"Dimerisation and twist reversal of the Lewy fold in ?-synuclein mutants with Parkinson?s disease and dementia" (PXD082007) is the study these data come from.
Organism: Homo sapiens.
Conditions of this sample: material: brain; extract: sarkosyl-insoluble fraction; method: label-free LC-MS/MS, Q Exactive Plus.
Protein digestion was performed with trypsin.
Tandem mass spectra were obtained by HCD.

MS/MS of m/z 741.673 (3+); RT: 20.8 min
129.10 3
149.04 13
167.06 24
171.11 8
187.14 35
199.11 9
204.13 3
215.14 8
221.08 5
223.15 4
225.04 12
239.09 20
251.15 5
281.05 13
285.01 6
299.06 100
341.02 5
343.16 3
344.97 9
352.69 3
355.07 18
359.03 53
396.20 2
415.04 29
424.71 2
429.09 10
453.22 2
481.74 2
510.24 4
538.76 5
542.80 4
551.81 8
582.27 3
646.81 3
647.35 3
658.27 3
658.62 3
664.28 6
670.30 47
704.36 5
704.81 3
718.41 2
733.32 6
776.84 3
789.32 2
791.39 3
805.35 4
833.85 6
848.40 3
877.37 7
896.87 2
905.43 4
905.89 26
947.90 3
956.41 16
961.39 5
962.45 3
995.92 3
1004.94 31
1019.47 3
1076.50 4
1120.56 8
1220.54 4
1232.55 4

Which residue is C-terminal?
K = lysine.

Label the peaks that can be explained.
204.13 is y2; 647.35 is y8; 704.36 is y9; 352.69 is y9^2+; 791.39 is y10; 396.20 is y10^2+; 424.71 is y11^2+; 905.43 is y12; 453.22 is y12^2+; 962.45 is y13; 481.74 is y13^2+; 1019.47 is y14; 510.24 is y14^2+; 1076.50 is y15; 538.76 is y15^2+; 582.27 is y16^2+; 704.81 is y19^2+; 733.32 is y20^2+; 776.84 is y21^2+; 805.35 is y22^2+; 833.85 is y23^2+; 877.37 is y24^2+; 905.89 is y25^2+; 956.41 is y26^2+; 1004.94 is y27^2+; 670.30 is y27^3+; 215.14 is b2; 129.10 is y1-H2O; 896.87 is y25-H2O^2+; 947.90 is y26-NH3^2+; 995.92 is y27-H2O^2+; 187.14 is a2

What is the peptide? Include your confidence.
TLPTGSGGSGGMGSGGGGGSGGGSGGKGK (prob. 0.99)